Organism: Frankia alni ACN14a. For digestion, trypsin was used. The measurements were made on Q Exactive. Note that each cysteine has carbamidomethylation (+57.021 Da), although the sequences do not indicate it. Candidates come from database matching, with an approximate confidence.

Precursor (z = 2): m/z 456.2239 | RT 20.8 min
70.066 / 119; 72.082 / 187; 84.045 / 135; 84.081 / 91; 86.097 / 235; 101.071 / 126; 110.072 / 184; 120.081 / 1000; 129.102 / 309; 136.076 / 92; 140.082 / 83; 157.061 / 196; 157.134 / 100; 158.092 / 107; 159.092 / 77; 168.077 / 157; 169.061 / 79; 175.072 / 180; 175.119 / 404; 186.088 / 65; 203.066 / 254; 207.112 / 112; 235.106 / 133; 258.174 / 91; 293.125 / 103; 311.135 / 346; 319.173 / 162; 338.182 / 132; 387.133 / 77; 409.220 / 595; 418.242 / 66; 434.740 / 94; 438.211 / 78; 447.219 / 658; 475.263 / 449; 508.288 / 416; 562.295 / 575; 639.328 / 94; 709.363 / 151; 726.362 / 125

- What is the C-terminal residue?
  Arginine (R).

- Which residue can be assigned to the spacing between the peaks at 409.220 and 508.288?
  A gap of 99.068 fits valine (V), residue mass 99.068.

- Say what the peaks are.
  m/z 72.082: Imm-V
m/z 84.045: Imm-Q-NH3
m/z 101.071: a1
m/z 136.076: Imm-Y
m/z 158.092: a2
m/z 168.077: b2-H2O
m/z 169.061: b2-NH3
m/z 175.119: y1
m/z 186.088: b2
m/z 338.182: y2
m/z 387.133: b4-NH3
m/z 409.220: y3
m/z 447.219: precursor-H2O++
m/z 508.288: y4
m/z 639.328: y5
m/z 726.362: y6

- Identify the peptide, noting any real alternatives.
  {"QGSMVAYR": 0.99}
Probably mixed in: SDFSGVSGR/2 at m/z 456.21, with b2 203.066, y3 319.173, y4 418.242, y5 475.263, y6 562.295, y7 709.363